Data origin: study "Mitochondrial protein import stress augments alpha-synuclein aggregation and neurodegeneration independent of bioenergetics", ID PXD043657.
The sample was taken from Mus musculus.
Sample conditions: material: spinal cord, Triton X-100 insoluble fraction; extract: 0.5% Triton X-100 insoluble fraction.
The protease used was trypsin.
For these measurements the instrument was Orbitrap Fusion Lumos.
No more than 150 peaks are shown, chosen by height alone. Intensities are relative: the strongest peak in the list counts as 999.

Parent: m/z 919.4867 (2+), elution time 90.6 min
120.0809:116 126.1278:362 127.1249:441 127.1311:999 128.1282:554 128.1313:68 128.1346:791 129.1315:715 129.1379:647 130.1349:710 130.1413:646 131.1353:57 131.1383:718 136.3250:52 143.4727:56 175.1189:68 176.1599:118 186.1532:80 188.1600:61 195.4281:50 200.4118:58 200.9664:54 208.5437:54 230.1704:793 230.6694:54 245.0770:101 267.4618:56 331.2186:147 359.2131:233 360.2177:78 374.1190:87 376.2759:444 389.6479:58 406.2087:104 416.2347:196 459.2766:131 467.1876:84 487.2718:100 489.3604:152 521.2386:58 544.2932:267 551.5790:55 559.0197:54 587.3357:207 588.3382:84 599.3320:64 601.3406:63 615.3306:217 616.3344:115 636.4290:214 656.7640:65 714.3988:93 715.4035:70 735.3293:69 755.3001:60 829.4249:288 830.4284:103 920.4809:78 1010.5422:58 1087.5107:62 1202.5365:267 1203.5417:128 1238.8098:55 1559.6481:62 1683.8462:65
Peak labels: y1 = 376.28; y2 = 489.36; y3 = 636.43; b1 = 359.21; b2 = 416.23; b3 = 487.27; b4 = 544.29; b5 = 615.33; b6 = 714.40; b7 = 829.42; b9 = 1087.51; b10 = 1202.54; a1 = 331.22; a3 = 459.28; a5 = 587.34; internal DE = 245.08; internal DEE = 374.12; Imm-F = 120.08; intact tag = 230.17; tag reporter = 126.13; tag reporter = 127.12; tag reporter = 127.13; tag reporter = 128.13; tag reporter = 128.13; tag reporter = 128.13; tag reporter = 129.13; tag reporter = 129.14; tag reporter = 130.13; tag reporter = 130.14; tag reporter = 131.14; tag reporter = 131.14; b1+i = 360.22; a5+i = 588.34; b5+i = 616.33; b6+i = 715.40; b7+i = 830.43; b10+i = 1203.54
Call: (tmt)-EGAGAVDEEDFIK(tmt) (very strong, 99%)
PTMs: a TMT 6/10/11-plex tag on the N-terminus and a TMT 6/10/11-plex tag on K13 | Formula: C75[13C]8H130N16[15N]2O28 | Theoretical neutral mass: 1836.9511 Da | Precursor error: +4.2 ppm | Backbone bonds with an ion: 11 of 12 | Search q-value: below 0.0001 | Source protein: CLIP-associating protein 1 (Clasp1, Q80TV8) | Species: Mus musculus | Residues whose order the peaks leave open: none